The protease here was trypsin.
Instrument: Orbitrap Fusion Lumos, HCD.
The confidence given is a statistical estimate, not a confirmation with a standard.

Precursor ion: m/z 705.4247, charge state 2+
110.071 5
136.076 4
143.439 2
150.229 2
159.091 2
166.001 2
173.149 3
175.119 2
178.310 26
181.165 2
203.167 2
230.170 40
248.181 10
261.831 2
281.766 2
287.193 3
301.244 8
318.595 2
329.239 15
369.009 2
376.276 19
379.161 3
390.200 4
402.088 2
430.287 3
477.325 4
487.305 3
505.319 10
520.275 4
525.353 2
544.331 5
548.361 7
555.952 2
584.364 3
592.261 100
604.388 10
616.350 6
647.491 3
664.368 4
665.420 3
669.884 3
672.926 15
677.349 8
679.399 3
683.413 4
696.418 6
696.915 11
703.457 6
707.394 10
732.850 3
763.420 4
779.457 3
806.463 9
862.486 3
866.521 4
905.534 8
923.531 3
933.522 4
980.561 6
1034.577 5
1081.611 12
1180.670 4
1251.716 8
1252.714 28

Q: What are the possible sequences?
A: [+229.1629]-VTNYVVEK[+229.1629]
Confidence in the match: 99%
Other contenders: -

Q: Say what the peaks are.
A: 136.076 is imm Y | 230.170 is intact tag | 301.244 is a1 | 329.239 is b1 | 376.276 is y1 | 379.161 is internal TNY | 430.287 is b2 | 487.305 is y2-H2O | 505.319 is y2 | 544.331 is b3 | 604.388 is y3 | 679.399 is a4 | 696.418 is prec-H2O++ | 696.915 is prec-NH3++ | 703.457 is y4 | 707.394 is b4 | 806.463 is b5 | 866.521 is y5 | 905.534 is b6 | 980.561 is y6 | 1034.577 is b7 | 1081.611 is y7

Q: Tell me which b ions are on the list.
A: b1, b2, b3, b4, b5, b6 and b7.

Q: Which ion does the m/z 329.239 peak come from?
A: The peak at m/z 329.239 is the ion b1, which here means the first residue (V), charge 1+.

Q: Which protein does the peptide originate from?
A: (thale cress) hypothetical protein (AXX17_At3g04570, A0A384LLQ1), residues 661 to 668; it is shared, with other genes numbering 2.

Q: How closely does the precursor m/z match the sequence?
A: Calculated m/z: 705.4239; error: +1.2 ppm.